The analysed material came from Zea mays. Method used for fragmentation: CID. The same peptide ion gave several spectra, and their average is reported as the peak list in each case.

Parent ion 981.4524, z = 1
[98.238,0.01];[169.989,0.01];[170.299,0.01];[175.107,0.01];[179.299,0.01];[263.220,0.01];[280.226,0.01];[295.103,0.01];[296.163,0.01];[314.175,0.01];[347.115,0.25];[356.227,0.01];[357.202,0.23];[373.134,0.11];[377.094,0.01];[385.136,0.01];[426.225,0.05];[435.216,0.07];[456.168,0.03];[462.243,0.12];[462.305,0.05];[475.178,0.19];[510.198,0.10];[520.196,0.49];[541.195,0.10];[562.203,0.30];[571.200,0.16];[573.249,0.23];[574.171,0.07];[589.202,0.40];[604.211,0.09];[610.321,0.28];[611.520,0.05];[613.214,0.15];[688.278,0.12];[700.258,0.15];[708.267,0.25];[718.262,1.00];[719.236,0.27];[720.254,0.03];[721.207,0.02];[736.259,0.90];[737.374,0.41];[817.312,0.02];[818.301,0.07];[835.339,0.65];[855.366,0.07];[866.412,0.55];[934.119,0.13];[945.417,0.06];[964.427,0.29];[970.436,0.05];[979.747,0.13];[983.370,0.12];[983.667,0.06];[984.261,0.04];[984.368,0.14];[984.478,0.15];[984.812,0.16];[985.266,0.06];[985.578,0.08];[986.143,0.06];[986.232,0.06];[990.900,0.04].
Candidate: DEQFSEVK
How sure: 0.99
Formula: C42H64N10O17 | Monoisotopic mass: 980.4451 Da | Cleavages seen: 6 of 7 | Residues whose order the peaks leave open: S5-E6
Identified fragments:
[98.238,0.01] unknown;[169.989,0.01] unknown;[170.299,0.01] unknown;[175.107,0.01] unknown;[179.299,0.01] unknown;[263.220,0.01] unknown;[280.226,0.01] unknown;[295.103,0.01] unknown;[296.163,0.01] unknown;[314.175,0.01] unknown;[347.115,0.25] unknown;[356.227,0.01] unknown;[357.202,0.23] y3-H2O;[373.134,0.11] b3;[377.094,0.01] unknown;[385.136,0.01] unknown;[426.225,0.05] unknown;[435.216,0.07] unknown;[456.168,0.03] unknown;[462.243,0.12] y4;[462.305,0.05] unknown;[475.178,0.19] unknown;[510.198,0.10] unknown;[520.196,0.49] b4;[541.195,0.10] unknown;[562.203,0.30] unknown;[571.200,0.16] unknown;[573.249,0.23] unknown;[574.171,0.07] unknown;[589.202,0.40] b5-H2O;[604.211,0.09] unknown;[610.321,0.28] unknown;[611.520,0.05] unknown;[613.214,0.15] unknown;[688.278,0.12] unknown;[700.258,0.15] unknown;[708.267,0.25] a6;[718.262,1.00] b6-H2O;[719.236,0.27] b6-NH3;[720.254,0.03] unknown;[721.207,0.02] unknown;[736.259,0.90] b6;[737.374,0.41] y6;[817.312,0.02] b7-H2O;[818.301,0.07] b7-NH3;[835.339,0.65] b7;[855.366,0.07] unknown;[866.412,0.55] y7;[934.119,0.13] unknown;[945.417,0.06] unknown;[964.427,0.29] precursor-NH3;[970.436,0.05] unknown;[979.747,0.13] unknown;[983.370,0.12] unknown;[983.667,0.06] unknown;[984.261,0.04] unknown;[984.368,0.14] unknown;[984.478,0.15] unknown;[984.812,0.16] unknown;[985.266,0.06] unknown;[985.578,0.08] unknown;[986.143,0.06] unknown;[986.232,0.06] unknown;[990.900,0.04] unknown.